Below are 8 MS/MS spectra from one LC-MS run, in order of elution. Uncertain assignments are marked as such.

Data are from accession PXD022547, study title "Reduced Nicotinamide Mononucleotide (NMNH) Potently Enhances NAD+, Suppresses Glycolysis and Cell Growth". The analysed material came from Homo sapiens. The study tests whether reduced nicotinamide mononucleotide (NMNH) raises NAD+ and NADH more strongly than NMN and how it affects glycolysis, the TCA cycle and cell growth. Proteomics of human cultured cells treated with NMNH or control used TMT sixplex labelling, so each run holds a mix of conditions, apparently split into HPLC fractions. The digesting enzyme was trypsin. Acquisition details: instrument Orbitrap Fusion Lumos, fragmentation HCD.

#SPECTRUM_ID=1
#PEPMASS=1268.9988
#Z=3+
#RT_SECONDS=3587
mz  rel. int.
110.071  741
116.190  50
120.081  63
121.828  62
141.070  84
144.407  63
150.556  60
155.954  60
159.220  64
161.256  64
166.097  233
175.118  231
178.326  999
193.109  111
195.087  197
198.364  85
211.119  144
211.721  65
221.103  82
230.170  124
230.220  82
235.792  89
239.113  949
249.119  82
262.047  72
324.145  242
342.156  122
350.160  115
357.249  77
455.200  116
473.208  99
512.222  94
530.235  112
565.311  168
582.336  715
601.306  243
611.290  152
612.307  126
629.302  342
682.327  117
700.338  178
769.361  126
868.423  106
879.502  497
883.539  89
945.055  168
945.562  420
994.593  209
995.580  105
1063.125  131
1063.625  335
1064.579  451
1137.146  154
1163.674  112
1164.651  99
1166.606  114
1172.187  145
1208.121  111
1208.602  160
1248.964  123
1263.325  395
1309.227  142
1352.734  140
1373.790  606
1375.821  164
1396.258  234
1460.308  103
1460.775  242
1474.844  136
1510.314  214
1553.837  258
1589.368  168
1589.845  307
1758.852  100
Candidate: HTFSGVASVESSSGEAFHVGK(+229.16)TPIVGQPSIPGGPVR
Certainty: 90%
Formula: C166[13C]4H267N46[15N]O52
Explained intensity: 52%
Backbone bonds with an ion: 15 of 35
Ion assignments: b_2+ = 239.113, Imm-H = 110.071, y_6+ = 582.336, y_14+ = 1373.790, y_9+ = 879.502, y_11+ = 1064.579, p-NH3+++ = 1263.325, b_6+ = 629.302, a_6+ = 601.306, y_1+ = 175.118, y_18++ = 994.593, b_7+ = 700.338, y_6-NH3+ = 565.311, y_17++ = 945.055, b_6-H2O+ = 611.290, y_21++ = 1172.187, a_2+ = 211.119, y_15+ = 1474.844, y_19++ = 1063.125, b_8-H2O+ = 769.361, tag ion = 230.170, b_7-H2O+ = 682.327, b_4-H2O+ = 455.200, b_5+ = 530.235, b_9-H2O+ = 868.423, b_4+ = 473.208, b_5-H2O+ = 512.222, b_2-H2O+ = 221.103, Imm-F = 120.081

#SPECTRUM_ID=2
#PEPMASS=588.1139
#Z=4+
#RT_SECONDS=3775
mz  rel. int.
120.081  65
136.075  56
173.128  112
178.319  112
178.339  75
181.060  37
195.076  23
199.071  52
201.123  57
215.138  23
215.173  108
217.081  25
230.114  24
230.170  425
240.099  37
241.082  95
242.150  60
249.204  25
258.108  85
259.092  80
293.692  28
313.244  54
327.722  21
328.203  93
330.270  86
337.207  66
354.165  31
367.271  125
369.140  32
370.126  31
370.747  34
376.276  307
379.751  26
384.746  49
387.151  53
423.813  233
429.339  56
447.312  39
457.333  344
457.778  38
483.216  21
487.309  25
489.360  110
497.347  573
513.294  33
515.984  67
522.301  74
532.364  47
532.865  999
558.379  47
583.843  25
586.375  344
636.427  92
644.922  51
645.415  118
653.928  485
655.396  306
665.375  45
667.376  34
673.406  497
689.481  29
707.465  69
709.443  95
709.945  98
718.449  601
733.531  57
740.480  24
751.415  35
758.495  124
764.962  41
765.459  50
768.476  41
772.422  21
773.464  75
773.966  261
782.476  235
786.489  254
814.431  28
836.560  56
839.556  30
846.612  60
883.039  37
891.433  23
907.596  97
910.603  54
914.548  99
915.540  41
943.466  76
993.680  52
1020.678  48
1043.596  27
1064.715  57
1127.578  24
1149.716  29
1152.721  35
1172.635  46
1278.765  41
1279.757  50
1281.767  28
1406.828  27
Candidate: K(+229.16)VESLQEEIAFLK(+229.16)K(+229.16)
Certainty: 98%
Formula: C100[13C]12H188N21[15N]3O29
Explained intensity: 79%
Backbone bonds with an ion: 12 of 13
Ion assignments: y_5++ = 532.865, y_8++ = 718.449, y_4++ = 497.347, b_4+ = 673.406, y_7++ = 653.928, tag ion = 230.170, b_2+ = 457.333, b_3+ = 586.375, y_1+ = 376.276, b_4-H2O+ = 655.396, y_9-NH3++ = 773.966, b_5+ = 786.489, y_9++ = 782.476, y_3++ = 423.813, y_2++ = 367.271, a_5+ = 758.495, y_7-NH3++ = 645.415, internal SL-CO = 173.128, b_6+ = 914.548, y_8-H2O++ isotope = 709.945, internal EE-H2O = 241.082, y_8-H2O++ = 709.443, b_4-H2O++ = 328.203, a_1+ = 330.270, internal QE = 258.108, internal EE = 259.092, y_9-H2O++ = 773.464, b_7++ = 522.301, b_4++ = 337.207, Imm-F = 120.081, internal LQ = 242.150, y_3+ = 846.612, y_5+ = 1064.715, y_2+ = 733.531, internal SL = 201.123, a_2+ = 429.339, internal QEE = 387.151, internal ES-H2O = 199.071, y_4+ = 993.680, y_7-H2O++ = 644.922, b_5-H2O++ = 384.746, a_3+ = 558.379, b_8+ = 1172.635, b_5-H2O+ = 768.476, b_6++ = 457.778, internal QE-H2O = 240.099, b_7-H2O++ = 513.294, internal QEE-H2O = 369.140, b_3++ = 293.692, b_7+ = 1043.596, internal ES = 217.081, internal QE-CO = 230.114

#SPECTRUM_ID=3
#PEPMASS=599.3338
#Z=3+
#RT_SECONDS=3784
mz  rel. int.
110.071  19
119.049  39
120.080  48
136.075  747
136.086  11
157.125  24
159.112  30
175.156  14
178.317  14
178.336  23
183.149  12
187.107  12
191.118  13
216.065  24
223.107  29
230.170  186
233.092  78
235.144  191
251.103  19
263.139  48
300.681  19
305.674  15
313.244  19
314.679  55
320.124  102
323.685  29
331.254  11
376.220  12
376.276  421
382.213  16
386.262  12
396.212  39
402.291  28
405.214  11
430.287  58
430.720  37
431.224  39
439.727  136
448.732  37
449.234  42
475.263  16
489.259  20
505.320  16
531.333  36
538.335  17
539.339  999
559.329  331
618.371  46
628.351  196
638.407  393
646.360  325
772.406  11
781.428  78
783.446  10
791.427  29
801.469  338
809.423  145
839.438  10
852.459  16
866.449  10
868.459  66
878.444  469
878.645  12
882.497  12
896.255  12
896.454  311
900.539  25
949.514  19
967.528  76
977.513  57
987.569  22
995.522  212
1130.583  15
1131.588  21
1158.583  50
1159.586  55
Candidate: (+229.16)-K(+72.02)ESYSVYVYK(+229.16)
Certainty: 75%
Ion assignments: y_2+ = 539.339, Imm-Y = 136.075, b_5-H2O+ = 878.444, y_1+ = 376.276, y_3+ = 638.407, y_4+ = 801.469, b_2+ = 559.329, b_3+ = 646.360, b_5+ = 896.454, b_6+ = 995.522, b_3-H2O+ = 628.351, internal VY-CO = 235.144, tag ion = 230.170, b_4+ = 809.423, b_5-H2O++ = 439.727, internal SY-H2O = 233.092, a_4+ = 781.428, a_6+ = 967.528, a_5+ = 868.459, b_1+ = 430.287, b_6-H2O+ = 977.513, b_7+ isotope = 1159.586, b_3-H2O++ = 314.679, b_7+ = 1158.583, internal VY = 263.139, a_3+ = 618.371, b_5++ isotope = 449.234, b_4-H2O++ = 396.212, b_5++ = 448.732, a_2+ = 531.333, internal SV-CO = 159.112, b_3++ = 323.685, internal SY-CO = 223.107, a_1+ = 402.291, y_5+ = 900.539, y_6+ = 987.569, b_6-H2O++ = 489.259, internal SY = 251.103, internal SV = 187.107, b_4++ = 405.214

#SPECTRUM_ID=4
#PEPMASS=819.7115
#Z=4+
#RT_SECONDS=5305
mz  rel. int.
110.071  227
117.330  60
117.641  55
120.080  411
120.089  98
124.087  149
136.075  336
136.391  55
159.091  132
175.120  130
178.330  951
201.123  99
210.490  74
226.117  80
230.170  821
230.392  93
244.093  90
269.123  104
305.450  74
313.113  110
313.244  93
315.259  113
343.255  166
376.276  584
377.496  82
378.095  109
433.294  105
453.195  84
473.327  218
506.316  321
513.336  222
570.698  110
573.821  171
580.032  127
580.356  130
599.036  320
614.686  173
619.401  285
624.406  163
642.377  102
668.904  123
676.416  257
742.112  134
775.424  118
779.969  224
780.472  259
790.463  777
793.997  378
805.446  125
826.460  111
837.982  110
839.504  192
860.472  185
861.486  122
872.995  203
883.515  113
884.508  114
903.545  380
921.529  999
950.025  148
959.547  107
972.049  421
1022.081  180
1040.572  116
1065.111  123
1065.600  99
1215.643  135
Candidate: (+229.16)-LYIGNLNESVTPADLEK(+229.16)VFAEHK(+229.16) as its M+1 isotope
Certainty: 99%
Formula: C141[13C]12H243N32[15N]3O43
Explained intensity: 57%
Backbone bonds with an ion: 16 of 22
Ion assignments: y_12++ = 921.529, tag ion = 230.170, b_5+ = 790.463, y_1+ = 376.276, y_13++ = 972.049, Imm-F = 120.080, b_6+ = 903.545, Imm-Y = 136.075, b_2+ = 506.316, b_3+ = 619.401, y_9++ isotope = 780.472, b_4+ = 676.416, Imm-H = 110.071, y_9++ = 779.969, y_2+ = 513.336, y_11++ = 872.995, y_5+ = 860.472, y_12+++ = 614.686, b_1+ = 343.255, b_9-H2O+ = 1215.643, y_15++ = 1065.111, a_1+ = 315.259, y_6+ = 959.547, y_3+ = 642.377, internal VT = 201.123, internal NE = 244.093

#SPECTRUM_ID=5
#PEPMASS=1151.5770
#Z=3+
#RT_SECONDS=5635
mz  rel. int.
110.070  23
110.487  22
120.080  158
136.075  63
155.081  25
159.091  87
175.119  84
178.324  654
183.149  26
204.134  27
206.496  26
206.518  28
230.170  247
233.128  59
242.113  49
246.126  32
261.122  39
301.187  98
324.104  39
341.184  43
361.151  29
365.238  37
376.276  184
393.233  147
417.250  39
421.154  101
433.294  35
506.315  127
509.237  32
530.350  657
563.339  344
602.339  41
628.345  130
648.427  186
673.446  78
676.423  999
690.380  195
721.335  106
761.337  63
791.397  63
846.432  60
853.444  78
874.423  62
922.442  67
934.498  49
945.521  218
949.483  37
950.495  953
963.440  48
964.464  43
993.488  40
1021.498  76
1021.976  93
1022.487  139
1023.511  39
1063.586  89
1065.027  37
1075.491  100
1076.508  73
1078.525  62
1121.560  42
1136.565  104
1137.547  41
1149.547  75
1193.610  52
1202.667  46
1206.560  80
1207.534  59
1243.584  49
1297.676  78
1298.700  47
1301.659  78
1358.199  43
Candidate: YLGIPGDK(+229.16)EYC(+57.02)ISSDDLFSLPYC(+57.02)PGK(+229.16)
Certainty: 90%
Formula: C151[13C]8H240N32[15N]2O47S2
Explained intensity: 38%
Backbone bonds with an ion: 11 of 25
Ion assignments: y_6+ = 950.495, y_3+ = 530.350, tag ion = 230.170, y_4+ = 690.380, y_1+ = 376.276, Imm-F = 120.080, b_16++ isotope = 1022.487, internal PYC(+57.02) = 421.154, b_16++ = 1021.976, y_7+ = 1063.586, y_5+ = 853.444, y_9+ = 1297.676, Imm-Y = 136.075, b_17++ = 1078.525, b_9+ = 1202.667, b_15++ = 964.464, internal DK(+229.16)E = 602.339, y_2+ = 433.294, internal C(+57.02)IS = 361.151

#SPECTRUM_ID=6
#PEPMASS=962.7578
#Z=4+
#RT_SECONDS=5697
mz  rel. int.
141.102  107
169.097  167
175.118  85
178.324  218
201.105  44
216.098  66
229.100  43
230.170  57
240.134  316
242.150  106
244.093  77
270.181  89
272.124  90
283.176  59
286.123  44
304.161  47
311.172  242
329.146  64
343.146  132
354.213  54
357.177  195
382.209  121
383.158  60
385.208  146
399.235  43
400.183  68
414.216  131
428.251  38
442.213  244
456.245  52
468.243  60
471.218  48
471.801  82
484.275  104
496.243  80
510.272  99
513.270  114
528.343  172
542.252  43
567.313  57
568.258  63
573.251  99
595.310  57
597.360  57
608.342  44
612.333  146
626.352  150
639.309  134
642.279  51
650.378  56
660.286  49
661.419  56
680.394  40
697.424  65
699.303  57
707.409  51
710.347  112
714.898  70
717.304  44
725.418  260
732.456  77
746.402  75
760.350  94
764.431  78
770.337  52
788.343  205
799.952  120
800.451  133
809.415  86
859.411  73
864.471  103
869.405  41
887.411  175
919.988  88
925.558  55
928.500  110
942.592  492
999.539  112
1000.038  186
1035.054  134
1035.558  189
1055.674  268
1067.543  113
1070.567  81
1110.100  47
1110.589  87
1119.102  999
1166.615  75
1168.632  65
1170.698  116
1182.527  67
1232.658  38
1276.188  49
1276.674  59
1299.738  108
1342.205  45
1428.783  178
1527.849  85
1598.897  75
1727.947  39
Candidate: IQDVGLVPMGGVMSGAVPAAAAQEAVEEDIPIAK(+229.16)ER
Certainty: 99%
Formula: C164[13C]4H280N43[15N]O54S2
Explained intensity: 76%
Backbone bonds with an ion: 28 of 35
Ion assignments: y_19++ = 1119.102, y_6+ = 942.592, internal PAA = 240.134, y_7+ = 1055.674, b_7+ = 725.418, internal PMGGV = 442.213, internal PAAA = 311.172, b_3+ = 357.177, y_17++ isotope = 1035.558, y_16++ isotope = 1000.038, y_10+ = 1428.783, y_7++ = 528.343, internal PA = 169.097, b_6+ = 626.352, internal DVGL = 385.208, y_17++ = 1035.054, y_12++ isotope = 800.451, internal PMGG = 343.146, internal PAAAA = 382.209, y_12++ = 799.952, y_8+ = 1170.698, b_5+ = 513.270, b_11+ = 1067.543, y_16++ = 999.539, y_14++ = 928.500, y_9+ = 1299.738, internal PA-CO = 141.102, b_2+ = 242.150, y_13++ = 864.471, internal PMGGVM = 573.251, internal DVG = 272.124, internal VGL = 270.181, y_14-NH3++ = 919.988, y_19-NH3++ = 1110.589, y_1+ = 175.118, y_11+ = 1527.849, y_6++ = 471.801, y_18++ = 1070.567, b_5-NH3+ = 496.243, y_11++ = 764.431, internal QD = 244.093, y_4+ = 732.456, y_12+ = 1598.897, y_19+++ = 746.402, b_12+ = 1166.615, y_10++ = 714.898, internal QDVG = 400.183, internal SGA = 216.098, y_20++ = 1168.632, a_7+ = 697.424, internal AQE = 329.146, tag ion = 230.170, y_9++ = 650.378, y_3+ = 661.419, y_6-NH3+ = 925.558, b_4+ = 456.245, b_7-H2O+ = 707.409, y_23++ = 1276.188, y_19-H2O++ = 1110.100, y_2+ = 304.161, internal PM-CO = 201.105, internal PMG = 286.123, b_6-H2O+ = 608.342, internal PM = 229.100, y_13+ = 1727.947, a_4+ = 428.251, y_22++ = 1232.658

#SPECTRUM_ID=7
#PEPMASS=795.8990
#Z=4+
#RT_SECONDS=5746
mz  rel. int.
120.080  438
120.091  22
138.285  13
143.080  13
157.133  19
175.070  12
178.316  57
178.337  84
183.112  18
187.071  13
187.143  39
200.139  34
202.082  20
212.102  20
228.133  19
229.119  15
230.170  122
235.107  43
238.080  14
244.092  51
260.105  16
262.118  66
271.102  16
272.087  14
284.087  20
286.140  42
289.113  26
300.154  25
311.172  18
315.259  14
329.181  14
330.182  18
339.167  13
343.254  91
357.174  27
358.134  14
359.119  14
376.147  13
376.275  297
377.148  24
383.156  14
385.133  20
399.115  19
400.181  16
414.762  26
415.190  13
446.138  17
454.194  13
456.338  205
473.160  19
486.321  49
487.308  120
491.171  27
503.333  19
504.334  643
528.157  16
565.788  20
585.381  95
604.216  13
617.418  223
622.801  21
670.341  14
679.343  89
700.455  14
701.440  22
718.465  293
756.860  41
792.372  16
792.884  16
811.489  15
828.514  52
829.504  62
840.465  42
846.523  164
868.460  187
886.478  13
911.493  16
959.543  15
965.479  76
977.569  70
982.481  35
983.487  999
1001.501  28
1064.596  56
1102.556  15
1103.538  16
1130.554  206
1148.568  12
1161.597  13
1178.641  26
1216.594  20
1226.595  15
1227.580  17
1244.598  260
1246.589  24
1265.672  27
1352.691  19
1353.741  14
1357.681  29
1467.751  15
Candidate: no peptide assigned

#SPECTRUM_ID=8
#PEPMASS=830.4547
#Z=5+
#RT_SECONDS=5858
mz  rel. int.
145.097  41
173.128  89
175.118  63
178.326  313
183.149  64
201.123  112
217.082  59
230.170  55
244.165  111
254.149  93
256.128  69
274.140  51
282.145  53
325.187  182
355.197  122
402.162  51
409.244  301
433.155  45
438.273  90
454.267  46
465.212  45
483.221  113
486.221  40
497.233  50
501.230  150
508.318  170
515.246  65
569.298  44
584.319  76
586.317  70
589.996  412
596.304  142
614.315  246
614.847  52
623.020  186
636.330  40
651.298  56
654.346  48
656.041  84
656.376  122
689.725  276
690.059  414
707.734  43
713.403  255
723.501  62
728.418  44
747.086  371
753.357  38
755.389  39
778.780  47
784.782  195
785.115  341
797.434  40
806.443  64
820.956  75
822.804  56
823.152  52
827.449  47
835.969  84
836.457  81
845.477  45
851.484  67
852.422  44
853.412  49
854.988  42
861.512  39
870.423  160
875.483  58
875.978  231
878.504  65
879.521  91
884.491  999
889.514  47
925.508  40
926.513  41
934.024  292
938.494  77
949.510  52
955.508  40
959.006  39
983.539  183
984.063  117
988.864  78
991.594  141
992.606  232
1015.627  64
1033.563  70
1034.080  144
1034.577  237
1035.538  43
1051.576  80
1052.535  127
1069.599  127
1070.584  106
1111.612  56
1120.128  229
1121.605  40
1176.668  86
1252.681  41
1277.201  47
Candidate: VGSAADIPINISETDLSLLTATVVPPSGREEPC(+57.02)LLK(+229.16)R
Certainty: 90%
Formula: C178[13C]4H308N47[15N]O59S
Explained intensity: 65%
Backbone bonds with an ion: 15 of 36
Ion assignments: y_13++ = 884.491, y_16+++ isotope = 690.059, y_13+++ = 589.996, y_18+++ = 747.086, y_19+++ isotope = 785.115, y_14++ = 934.024, y_16+++ = 689.725, y_17+++ = 713.403, b_7+ = 614.315, y_16++ isotope = 1034.577, y_13-NH3++ = 875.978, y_18++ = 1120.128, y_19+++ = 784.782, y_14+++ = 623.020, internal PIN = 325.187, y_6++ = 508.318, b_6+ = 501.230, y_16++ = 1034.080, b_7-H2O+ = 596.304, y_17++ = 1069.599, y_15+++ isotope = 656.376, b_6-H2O+ = 483.221, internal IS = 201.123, internal IPIN = 438.273, internal IS-CO = 173.128, y_19++ = 1176.668, y_12++ = 835.969, y_15+++ = 656.041, b_11+ = 1051.576, b_10+ = 938.494, b_11-H2O+ = 1033.563, a_7+ = 586.317, internal TAT-H2O = 256.128, y_21+++ = 851.484, b_9-H2O+ = 806.443, y_6+ = 1015.627, y_1+ = 175.118, internal SE = 217.082, y_13-H2O++ = 875.483, y_18-NH3++ = 1111.612, tag ion = 230.170, internal PPS = 282.145, internal TAT = 274.140, internal PINISE = 654.346, y_12-NH3++ = 827.449, internal SETD = 433.155, y_14-NH3++ = 925.508